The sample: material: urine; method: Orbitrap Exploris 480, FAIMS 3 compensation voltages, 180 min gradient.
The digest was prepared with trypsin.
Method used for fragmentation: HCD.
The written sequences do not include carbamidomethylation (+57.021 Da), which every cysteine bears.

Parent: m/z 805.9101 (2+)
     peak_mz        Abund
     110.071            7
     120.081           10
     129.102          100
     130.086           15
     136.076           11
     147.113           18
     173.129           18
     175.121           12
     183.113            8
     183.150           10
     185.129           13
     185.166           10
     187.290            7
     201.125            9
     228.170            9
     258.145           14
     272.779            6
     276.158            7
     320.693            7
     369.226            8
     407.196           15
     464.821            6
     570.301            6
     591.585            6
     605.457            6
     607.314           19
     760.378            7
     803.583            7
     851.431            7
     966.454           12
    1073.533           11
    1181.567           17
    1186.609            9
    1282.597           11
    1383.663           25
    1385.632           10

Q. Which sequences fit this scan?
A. KVTTSQDMLSIMEK
Confidence: almost certain, 99%

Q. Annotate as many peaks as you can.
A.
ion	m/z
y1-H2O	129.10
y1-NH3	130.09
y1	147.11
int VT-CO	173.13
int VT-H2O	183.11
int VT	201.13
b2	228.17
y2-H2O	258.15
y2	276.16
y3	407.20
y5	607.31
b7	760.38
y7	851.43
y8	966.45
b10-H2O	1073.53
y10	1181.57
b11-H2O	1186.61
y11	1282.60
y12	1383.66

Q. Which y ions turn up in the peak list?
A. y1, y2, y3, y5, y7, y8, y10, y11 and y12.

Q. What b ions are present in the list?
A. b2 and b7.

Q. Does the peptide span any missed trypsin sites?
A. 1, on the C-terminal side of K1.

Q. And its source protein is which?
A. Plasma protease C1 inhibitor (SERPING1, P05155), residues 402 to 415.